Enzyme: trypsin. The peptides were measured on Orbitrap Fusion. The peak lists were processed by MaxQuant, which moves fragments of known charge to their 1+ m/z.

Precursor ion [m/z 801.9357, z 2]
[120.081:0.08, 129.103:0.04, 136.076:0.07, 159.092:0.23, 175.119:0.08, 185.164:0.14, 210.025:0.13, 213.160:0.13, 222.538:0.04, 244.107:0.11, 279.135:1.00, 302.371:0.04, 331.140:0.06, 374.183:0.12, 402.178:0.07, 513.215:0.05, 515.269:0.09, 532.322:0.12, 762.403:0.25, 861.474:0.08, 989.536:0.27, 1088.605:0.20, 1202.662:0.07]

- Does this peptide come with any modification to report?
  No reportable modification.

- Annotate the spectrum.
  175.119 is y1+, 532.322 is y4+, 762.403 is y6+, 861.474 is y7+, 989.536 is y8+, 1088.605 is y9+, 402.178 is b4+, 515.269 is b5+, 374.183 is a4+, 185.164 is int LV-CO, 213.160 is int LV, 244.107 is int GW, 331.140 is int SGW, 120.081 is imm F, 159.092 is imm W

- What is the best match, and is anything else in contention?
  ASGWLVQVTEPLFR
Confidence in the match: very high, 99%

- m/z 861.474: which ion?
  m/z 861.474 is y7+: the last 7 residues (VTEPLFR), charge 1+.

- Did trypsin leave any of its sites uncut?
  No missed cleavages.

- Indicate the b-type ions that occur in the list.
  b4 and b5.

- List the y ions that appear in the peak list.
  y1, y4, y6, y7, y8 and y9.